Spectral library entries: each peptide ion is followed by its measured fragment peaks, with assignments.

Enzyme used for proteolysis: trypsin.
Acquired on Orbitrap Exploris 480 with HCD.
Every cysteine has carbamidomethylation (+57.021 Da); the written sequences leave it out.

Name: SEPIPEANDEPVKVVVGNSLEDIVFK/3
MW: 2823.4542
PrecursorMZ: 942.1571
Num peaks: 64
120.080 28 imm F
126.055 36
129.102 122 y1-H2O
133.294 37
133.350 48
133.405 31
147.112 39 y1
154.050 30
171.076 40
183.149 709 internal PI-CO
189.086 190 a2
199.107 34 internal EP-CO
211.144 277 internal PI
217.081 272 b2
227.102 73 internal EP
294.181 115 y2
298.139 42 internal PEA
314.134 350 b3
393.249 80 y3
399.223 82 a4
412.182 25 internal PEAN
427.217 81 b4
506.332 64 y4
523.359 26 internal PVKVV
527.208 78 internal PEAND
528.287 26
540.271 56
589.805 43
621.360 39 y5
622.428 26 internal PVKVVV
639.226 25
656.251 101 internal PEANDE
750.401 37 y6
794.413 28
800.087 154
852.371 62
863.486 37 y7
872.005 31 y16++
881.456 32
936.526 27 y17++
946.963 118
950.517 41 y8
980.462 49
1003.505 39
1051.059 35 y19++
1053.037 36
1062.514 33
1064.560 44 y9
1079.534 80
1086.578 90 y20++
1121.580 196 y10
1151.101 38 y21++
1178.601 83
1190.619 40 y22-H2O++
1191.117 71 y22-NH3++
1199.626 999 y22++
1220.649 157 y11
1256.170 36 y23++
1277.671 66
1304.695 109 y24++
1319.717 109 y12
1418.787 67 y13
1546.883 31 y14
1743.003 64 y16
Confidence: secure